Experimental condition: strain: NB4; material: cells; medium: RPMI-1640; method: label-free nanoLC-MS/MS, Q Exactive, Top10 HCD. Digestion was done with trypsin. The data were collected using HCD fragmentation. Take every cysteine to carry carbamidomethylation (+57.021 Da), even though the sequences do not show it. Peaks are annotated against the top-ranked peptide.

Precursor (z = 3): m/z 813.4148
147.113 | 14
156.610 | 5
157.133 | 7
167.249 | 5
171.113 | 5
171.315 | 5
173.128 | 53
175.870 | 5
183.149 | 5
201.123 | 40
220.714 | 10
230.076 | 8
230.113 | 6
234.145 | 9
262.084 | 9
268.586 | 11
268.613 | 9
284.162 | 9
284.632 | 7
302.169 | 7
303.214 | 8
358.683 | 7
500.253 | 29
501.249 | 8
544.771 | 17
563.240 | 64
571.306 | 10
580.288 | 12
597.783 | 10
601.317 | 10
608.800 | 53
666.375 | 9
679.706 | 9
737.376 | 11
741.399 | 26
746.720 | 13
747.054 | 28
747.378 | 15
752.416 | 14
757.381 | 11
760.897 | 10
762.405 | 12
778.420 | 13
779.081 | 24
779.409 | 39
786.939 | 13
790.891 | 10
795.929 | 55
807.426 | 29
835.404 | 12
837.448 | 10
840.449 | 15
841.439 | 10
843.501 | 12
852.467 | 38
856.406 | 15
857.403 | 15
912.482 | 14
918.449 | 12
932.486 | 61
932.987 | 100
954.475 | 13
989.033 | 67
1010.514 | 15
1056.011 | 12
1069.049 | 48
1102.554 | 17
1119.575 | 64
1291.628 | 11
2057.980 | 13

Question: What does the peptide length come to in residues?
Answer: A total of 22 residues.

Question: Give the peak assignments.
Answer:
147.113  y1
303.214  y2
762.405  y7
752.416  y14++
795.929  y15++
852.467  y16++
932.486  y17++
989.033  y18++
1069.049  y19++
1119.575  y20++
746.720  y20+++
201.123  b2
302.169  b3
954.475  b18++
786.939  y15-H2O++
284.162  b3-H2O
173.128  a2
807.426  precursor-H2O+++
747.054  y20+++ iso1
932.987  y17++ iso1

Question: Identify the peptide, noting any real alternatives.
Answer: TVTCLCLSSSGQRLLSGSLDRK, probability 90%